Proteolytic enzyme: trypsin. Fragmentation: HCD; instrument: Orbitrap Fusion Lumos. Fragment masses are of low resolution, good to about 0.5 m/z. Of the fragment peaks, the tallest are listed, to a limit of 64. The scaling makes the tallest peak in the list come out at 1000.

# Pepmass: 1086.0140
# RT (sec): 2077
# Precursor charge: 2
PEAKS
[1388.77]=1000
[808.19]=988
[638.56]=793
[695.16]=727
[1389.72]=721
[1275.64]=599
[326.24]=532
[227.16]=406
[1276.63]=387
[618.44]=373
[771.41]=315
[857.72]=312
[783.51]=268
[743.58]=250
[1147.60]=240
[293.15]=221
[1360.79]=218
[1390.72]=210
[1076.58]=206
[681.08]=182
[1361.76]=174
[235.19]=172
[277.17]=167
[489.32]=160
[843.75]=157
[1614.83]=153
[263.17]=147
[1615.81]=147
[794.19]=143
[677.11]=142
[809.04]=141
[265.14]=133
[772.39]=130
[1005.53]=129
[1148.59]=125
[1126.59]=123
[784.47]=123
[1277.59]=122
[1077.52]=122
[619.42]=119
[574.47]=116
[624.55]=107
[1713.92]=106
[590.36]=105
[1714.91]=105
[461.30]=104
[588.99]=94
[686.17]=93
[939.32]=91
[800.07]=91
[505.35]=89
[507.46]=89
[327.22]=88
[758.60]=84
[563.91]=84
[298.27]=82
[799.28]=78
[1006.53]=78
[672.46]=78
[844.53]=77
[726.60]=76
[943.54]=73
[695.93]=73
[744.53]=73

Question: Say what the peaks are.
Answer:
m/z 1388.77: b_13
m/z 808.19: b_15 2+
m/z 638.56: b_12 2+
m/z 695.16: b_13 2+
m/z 1389.72: b_13 isotope
m/z 1275.64: b_12
m/z 1276.63: b_12 isotope
m/z 771.41: b_7
m/z 857.72: b_16 2+
m/z 783.51: y_6
m/z 1147.60: b_11
m/z 1076.58: b_10
m/z 235.19: a_2
m/z 277.17: y_2-H2O
m/z 1614.83: b_15
m/z 263.17: b_2
m/z 1615.81: b_15 isotope
m/z 772.39: b_7 isotope
m/z 1005.53: b_9
m/z 784.47: y_6 isotope
m/z 1077.52: b_10 isotope
m/z 574.47: b_11 2+
m/z 1713.92: b_16
m/z 1714.91: b_16 isotope
m/z 505.35: b_5

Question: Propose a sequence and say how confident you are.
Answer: VYAGNEHPHAAQLPEVYEF (0.99)

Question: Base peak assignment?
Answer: That's b_13 at m/z 1388.77, in other words the first 13 residues (VYAGNEHPHAAQL), charge 1+.

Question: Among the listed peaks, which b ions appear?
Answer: b2, b5, b7, b9, b10, b11, b12, b13, b15 and b16.

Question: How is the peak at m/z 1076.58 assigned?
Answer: The annotation at m/z 1076.58 is b_10, which stands for the first 10 residues (VYAGNEHPHA), charge 1+.

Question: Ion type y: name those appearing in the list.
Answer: y6.